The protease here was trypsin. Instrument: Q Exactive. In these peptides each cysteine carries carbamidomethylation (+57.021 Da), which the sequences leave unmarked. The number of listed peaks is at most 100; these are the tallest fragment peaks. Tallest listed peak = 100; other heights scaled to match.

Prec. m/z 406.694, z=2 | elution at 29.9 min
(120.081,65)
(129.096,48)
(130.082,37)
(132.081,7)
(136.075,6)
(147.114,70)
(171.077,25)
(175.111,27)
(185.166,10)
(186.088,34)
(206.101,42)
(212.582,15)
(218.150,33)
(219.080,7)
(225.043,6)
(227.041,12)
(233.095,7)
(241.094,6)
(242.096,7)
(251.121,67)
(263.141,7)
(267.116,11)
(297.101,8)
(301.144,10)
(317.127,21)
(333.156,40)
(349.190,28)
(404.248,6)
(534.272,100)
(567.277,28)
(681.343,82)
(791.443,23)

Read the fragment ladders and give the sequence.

The precursor, m/z 406.694 with charge state 2+, has neutral mass 811.373 Da.

Reading the y ions from the C-terminus, with water plus a proton (19.018) as the start:
y1 147.114: +128.096 = K
y2 218.150: +71.036 = A
y3 349.190: +131.040 = M
y5 534.272: +185.082 = a gap that fits A + N, or G + Q (order open)
y6 681.343: +147.071 = F
Step from the last y ion to MH+: 131.04 = M

What the steps support is MF[185.082]MAK; they leave the rest open.

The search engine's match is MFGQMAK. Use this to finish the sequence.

185.082 Da is GQ, whose residues add up to 185.080.
Peptide mass: 811.372 Da (calculated).

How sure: confident
Ions assigned: {"F immonium": 120.081, "y1+": 147.114, "GQ internal": 186.088, "y2+": 218.150, "a2+": 251.121, "GQM internal": 317.127, "FGQ internal": 333.156, "y3+": 349.190, "y5+": 534.272, "y6+": 681.343}